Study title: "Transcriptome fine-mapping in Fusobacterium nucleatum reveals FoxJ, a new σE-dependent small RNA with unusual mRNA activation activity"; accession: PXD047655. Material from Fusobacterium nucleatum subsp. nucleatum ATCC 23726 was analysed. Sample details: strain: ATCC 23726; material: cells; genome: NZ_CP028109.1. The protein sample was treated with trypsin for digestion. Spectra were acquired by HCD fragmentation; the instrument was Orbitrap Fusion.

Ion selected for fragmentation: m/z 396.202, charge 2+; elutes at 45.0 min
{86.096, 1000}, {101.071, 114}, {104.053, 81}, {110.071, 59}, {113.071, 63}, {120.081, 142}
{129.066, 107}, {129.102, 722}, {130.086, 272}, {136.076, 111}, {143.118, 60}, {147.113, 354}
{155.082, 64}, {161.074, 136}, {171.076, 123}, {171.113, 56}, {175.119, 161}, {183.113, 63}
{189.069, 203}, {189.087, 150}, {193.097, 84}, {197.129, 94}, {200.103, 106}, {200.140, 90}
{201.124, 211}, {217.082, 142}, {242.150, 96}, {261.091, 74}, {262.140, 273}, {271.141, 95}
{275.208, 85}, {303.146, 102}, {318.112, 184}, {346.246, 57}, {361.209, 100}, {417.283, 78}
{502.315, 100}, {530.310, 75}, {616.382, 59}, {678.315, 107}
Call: LGMEVDK (prob. 0.98)
PTMs: none
Chemical formula: C33H58N8O12S
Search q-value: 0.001
Assigned peaks:
{86.096, 1000} "Imm-L/I", {101.071, 114} "none", {104.053, 81} "Imm-M", {110.071, 59} "none", {113.071, 63} "none", {120.081, 142} "none"
{129.066, 107} "none", {129.102, 722} "y1-H2O", {130.086, 272} "y1-NH3", {136.076, 111} "none", {143.118, 60} "a2", {147.113, 354} "y1"
{155.082, 64} "none", {161.074, 136} "none", {171.076, 123} "none", {171.113, 56} "b2", {175.119, 161} "none", {183.113, 63} "none"
{189.069, 203} "none", {189.087, 150} "none", {193.097, 84} "none", {197.129, 94} "none", {200.103, 106} "none", {200.140, 90} "none"
{201.124, 211} "none", {217.082, 142} "none", {242.150, 96} "none", {261.091, 74} "none", {262.140, 273} "y2", {271.141, 95} "none"
{275.208, 85} "none", {303.146, 102} "none", {318.112, 184} "internal-GME", {346.246, 57} "none", {361.209, 100} "y3", {417.283, 78} "none"
{502.315, 100} "none", {530.310, 75} "none", {616.382, 59} "none", {678.315, 107} "y6"